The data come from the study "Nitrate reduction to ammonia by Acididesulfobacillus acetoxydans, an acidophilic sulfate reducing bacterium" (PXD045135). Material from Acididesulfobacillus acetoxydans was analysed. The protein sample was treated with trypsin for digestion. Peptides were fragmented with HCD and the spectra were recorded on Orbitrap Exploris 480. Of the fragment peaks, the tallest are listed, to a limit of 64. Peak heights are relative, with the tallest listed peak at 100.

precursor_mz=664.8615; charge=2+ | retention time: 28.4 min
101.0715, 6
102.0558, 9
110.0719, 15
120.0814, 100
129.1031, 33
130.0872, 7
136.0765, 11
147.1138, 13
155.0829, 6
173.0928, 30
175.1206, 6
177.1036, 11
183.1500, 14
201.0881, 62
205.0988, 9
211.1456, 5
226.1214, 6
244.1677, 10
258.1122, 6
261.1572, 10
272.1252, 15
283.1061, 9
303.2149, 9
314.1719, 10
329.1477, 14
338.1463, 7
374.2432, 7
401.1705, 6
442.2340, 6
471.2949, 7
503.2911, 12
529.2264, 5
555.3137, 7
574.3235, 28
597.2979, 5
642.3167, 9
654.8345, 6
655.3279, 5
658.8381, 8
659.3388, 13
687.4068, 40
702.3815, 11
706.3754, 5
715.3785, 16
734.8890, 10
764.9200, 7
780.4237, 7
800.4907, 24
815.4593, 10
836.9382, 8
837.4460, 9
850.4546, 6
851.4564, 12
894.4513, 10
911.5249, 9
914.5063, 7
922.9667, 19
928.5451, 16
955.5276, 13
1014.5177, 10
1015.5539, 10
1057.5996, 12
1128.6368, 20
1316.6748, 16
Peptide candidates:
#1 AEAEQIIAELNK | very strong
Modifications: none | Calculated monoisotopic mass: 1327.6983 Da | Mass error: +7.6 ppm | Backbone bonds with an ion: 10 of 11 | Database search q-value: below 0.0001 | Precursor neutral mass: 1327.708 Da
Assignments: 101.07: Q immonium; 102.06: E immonium; 129.10: y1-H2O; 130.09: y1-NH3; 147.11: y1; 173.09: a2; 201.09: b2; 261.16: y2; 272.13: b3; 314.17: internal IAE; 329.15: internal AEQ; 374.24: y3; 401.17: b4; 442.23: internal AEQI; 503.29: y4; 529.23: b5; 574.32: y5; 642.32: b6; 687.41: y6; 800.49: y7; 911.52: y8-NH3; 928.55: y8; 1057.60: y9; 1128.64: y10